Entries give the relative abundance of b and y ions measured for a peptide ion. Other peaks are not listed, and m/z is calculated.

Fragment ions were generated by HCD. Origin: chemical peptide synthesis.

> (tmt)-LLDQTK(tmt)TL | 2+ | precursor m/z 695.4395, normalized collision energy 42
343.25	83 <b1>
456.34	29 <b2>
571.37	100 <b3>
579.37	14 <b6++>
590.41	25 <y3>
629.89	7 <b7++>
691.46	20 <y4>
699.42	27 <b4>
800.47	16 <b5>
819.51	34 <y5>
934.54	26 <y6>
1047.62	21 <y7>

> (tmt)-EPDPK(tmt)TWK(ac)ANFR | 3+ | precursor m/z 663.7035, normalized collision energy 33
175.12	3 <y1>
359.21	14 <b1>
507.27	1 <y4>
513.31	2 <b5++>
563.83	2 <b6++>
571.29	54 <b3>
656.87	2 <b7++>
677.37	1 <y5>
709.91	100 <y9++>
741.92	3 <b8++>
777.44	1 <b9++>
815.95	6 <y11++>
834.46	1 <b10++>
908.00	1 <b11++>

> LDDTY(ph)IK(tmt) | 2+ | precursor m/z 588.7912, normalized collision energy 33
229.12	17 <b2>
344.15	15 <b3>
376.28	100 <y1>
417.22	24 <y4++>
445.19	8 <b4>
474.74	6 <y5++>
489.36	93 <y2>
532.25	2 <y6++>
688.22	3 <b5>
732.39	49 <y3>
833.44	16 <y4>
948.46	10 <y5>
1063.49	7 <y6>

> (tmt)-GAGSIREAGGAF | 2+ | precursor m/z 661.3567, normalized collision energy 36
166.09	63 <y1>
237.12	37 <y2>
287.19	20 <b1>
358.23	29 <b2>
386.24	34 <b6++>
450.76	36 <b7++>
486.28	19 <b8++>
502.28	71 <b4>
514.79	17 <b9++>
543.30	40 <b10++>
578.82	100 <b11++>
615.37	82 <b5>
707.35	18 <y7>
820.43	20 <y8>
964.48	50 <y10>
1035.52	48 <y11>

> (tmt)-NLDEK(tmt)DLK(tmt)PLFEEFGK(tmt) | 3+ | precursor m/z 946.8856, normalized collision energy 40
344.21	46 <b1>
376.28	38 <y1>
433.30	46 <y2>
457.30	16 <b2>
529.82	2 <b5++>
572.32	69 <b3>
580.37	50 <y3>
587.33	43 <b6++>
643.87	8 <b7++>
701.37	16 <b4>
709.41	35 <y4>
776.96	8 <y9++>
822.50	42 <b8++>
833.50	19 <y10++>
838.45	28 <y5>
871.03	5 <b9++>
891.02	2 <y11++>
927.57	11 <b10++>
985.52	34 <y6>
1001.10	6 <b11++>
1058.62	13 <b5>
1065.62	10 <b12++>
1069.65	4 <y12++>
1098.60	11 <y7>
1130.15	9 <b13++>
1134.17	6 <y13++>
1173.65	89 <b6>
1191.68	3 <y14++>
1195.66	100 <y8>
1203.68	2 <b14++>
1248.22	3 <y15++>
1286.74	19 <b7>
1552.91	4 <y9>
1643.99	4 <b8>
1666.00	4 <y10>

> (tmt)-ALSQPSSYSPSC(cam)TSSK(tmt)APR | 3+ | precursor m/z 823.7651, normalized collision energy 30
175.12	8 <y1>
272.17	8 <y2>
301.21	31 <b1>
343.21	8 <y3>
414.29	27 <b2>
437.77	4 <y6++>
501.32	19 <b3>
629.38	81 <b4>
660.35	50 <y10++>
703.87	35 <y11++>
785.40	15 <y12++>
813.47	12 <b6>
828.91	12 <y13++>
872.43	8 <y14++>
874.53	8 <y6>
900.50	15 <b7>
920.96	100 <y15++>
975.58	8 <y7>
984.99	15 <y16++>
1028.50	42 <y17++>
1063.56	15 <b8>
1064.04	8 <b16++>
1085.04	27 <y18++>
1099.56	15 <b17++>
1148.09	15 <b18++>
1150.59	31 <b9>
1222.64	8 <y9>
1319.69	38 <y10>
1406.73	19 <y11>
1840.91	4 <y15>